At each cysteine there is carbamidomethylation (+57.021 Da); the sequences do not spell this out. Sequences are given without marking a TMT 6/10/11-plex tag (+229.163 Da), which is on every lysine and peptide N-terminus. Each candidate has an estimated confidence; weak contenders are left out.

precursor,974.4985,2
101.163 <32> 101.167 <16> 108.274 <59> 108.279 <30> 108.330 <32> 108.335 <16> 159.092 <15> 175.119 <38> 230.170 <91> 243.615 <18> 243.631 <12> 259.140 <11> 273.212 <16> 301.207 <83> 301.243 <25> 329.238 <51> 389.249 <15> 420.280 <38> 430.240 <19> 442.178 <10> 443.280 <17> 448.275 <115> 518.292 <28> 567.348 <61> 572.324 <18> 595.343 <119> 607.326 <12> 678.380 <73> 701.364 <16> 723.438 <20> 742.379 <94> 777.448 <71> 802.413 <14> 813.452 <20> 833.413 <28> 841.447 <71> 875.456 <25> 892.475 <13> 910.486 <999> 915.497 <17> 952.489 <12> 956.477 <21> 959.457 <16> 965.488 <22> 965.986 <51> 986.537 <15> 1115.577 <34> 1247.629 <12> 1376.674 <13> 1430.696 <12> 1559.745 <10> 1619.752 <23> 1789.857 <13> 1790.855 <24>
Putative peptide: VNEETLAEWEEITR
Match confidence: 99%
PTMs: only the fixed ones
Elemental formula: C82[13C]4H135N20[15N]O30
Calculated mass: 1946.9788 Da
Precursor error: +1.9 ppm
Share of listed intensity explained: 21%
Cleavages seen: 11 of 13
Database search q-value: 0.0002
Source protein: Transcriptional regulator (DQK91_07960, A0A6P1ZH72)
Position in protein: 73-86
Taxon: Oceanidesulfovibrio marinus
Fragment assignments: 159.092 is W immonium, 175.119 is y1, 230.170 is cleaved tag, 259.140 is y2-NH3, 301.243 is a1, 329.238 is b1, 389.249 is y3, 443.280 is b2, 518.292 is y4, 572.324 is b3, 701.364 is b4, 802.413 is b5, 833.413 is y6, 915.497 is b6, 965.488 is precursor-H2O^2+, 965.986 is precursor-NH3^2+, 986.537 is b7, 1115.577 is b8, 1247.629 is y10, 1376.674 is y11, 1430.696 is b10, 1559.745 is b11, 1619.752 is y13

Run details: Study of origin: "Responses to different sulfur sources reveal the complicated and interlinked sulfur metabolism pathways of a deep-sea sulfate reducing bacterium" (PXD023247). Organism of origin: Oceanidesulfovibrio marinus. The sample: run type: fraction series; strain: CS1; material: cells. Peptides were generated by digestion with trypsin. The instrument was Q Exactive Plus, and the fragmentation method was HCD.